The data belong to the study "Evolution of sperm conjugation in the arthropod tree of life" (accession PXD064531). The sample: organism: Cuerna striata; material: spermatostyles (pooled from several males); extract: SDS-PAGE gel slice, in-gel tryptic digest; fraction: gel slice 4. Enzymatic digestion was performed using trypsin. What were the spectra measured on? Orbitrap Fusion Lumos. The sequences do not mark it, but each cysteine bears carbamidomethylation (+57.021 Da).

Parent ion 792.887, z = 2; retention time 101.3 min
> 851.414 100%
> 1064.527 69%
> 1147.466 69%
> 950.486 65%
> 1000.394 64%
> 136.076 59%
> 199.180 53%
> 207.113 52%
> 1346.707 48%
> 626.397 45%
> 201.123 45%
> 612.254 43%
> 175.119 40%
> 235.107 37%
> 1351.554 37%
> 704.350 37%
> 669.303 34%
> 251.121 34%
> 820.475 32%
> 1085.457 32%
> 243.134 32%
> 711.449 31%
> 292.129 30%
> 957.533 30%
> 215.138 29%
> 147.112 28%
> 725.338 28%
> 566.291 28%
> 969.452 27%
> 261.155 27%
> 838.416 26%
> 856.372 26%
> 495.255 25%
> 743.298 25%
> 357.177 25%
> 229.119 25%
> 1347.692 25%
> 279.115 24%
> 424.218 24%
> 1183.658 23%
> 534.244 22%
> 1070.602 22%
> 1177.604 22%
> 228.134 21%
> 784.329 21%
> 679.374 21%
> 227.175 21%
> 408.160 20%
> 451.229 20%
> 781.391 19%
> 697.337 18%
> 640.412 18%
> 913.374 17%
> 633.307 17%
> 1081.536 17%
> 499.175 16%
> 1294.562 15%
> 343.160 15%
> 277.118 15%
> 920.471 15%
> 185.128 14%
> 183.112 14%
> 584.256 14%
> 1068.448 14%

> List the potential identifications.
MFELNVFAVGACAR
Certainty: firm
Also possible: none

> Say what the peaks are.
851.414 = y8+, 1064.527 = y10+, 950.486 = y9+, 175.119 = y1+, 704.350 = y7+, 251.121 = a2+, 357.177 = ELN internal, 279.115 = b2+, 534.244 = y5+, 1177.604 = y11+, 228.134 = AVG internal, 408.160 = b3+, 633.307 = y6+